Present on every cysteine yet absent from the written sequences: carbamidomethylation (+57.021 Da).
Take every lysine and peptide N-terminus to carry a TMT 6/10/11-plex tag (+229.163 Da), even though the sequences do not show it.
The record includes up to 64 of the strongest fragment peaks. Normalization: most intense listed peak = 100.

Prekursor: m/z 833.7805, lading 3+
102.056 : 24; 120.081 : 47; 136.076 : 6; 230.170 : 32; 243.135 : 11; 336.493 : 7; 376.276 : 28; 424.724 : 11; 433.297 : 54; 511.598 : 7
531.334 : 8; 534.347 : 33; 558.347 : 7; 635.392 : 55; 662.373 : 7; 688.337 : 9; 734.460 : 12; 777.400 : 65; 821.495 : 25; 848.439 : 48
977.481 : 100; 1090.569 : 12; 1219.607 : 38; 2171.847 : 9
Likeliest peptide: VTTMDAELEFAIQSVTTGK
Conf.: 0.99
Chemical formula: C104[13C]8H185N23[15N]2O36S
Theoretical neutral mass: 2498.3344 Da
Precursor error: -5.9 ppm
Intensity explained: 91%
From protein: Ezrin a (ezra, Q503E6)
Taxon: Danio rerio
Residues the ladder does not order: V1-T3, F10-Q13
Interpreted peaks:
- 977.481: b7
- 777.400: b5
- 635.392: y4
- 433.297: y2
- 848.439: b6
- 120.081: F immonium
- 1219.607: b9
- 534.347: y3
- 230.170: tag ion
- 376.276: y1
- 821.495: y6
- 102.056: E immonium
- 734.460: y5
- 1090.569: b8
- 243.135: int EL
- 531.334: b3
- 662.373: b4

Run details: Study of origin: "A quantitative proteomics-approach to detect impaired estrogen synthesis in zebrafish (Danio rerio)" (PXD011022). The sample was sourced from Danio rerio. Recorded for this sample: material: liver; time: 21 days exposure. Protease: trypsin. Measured on Q Exactive.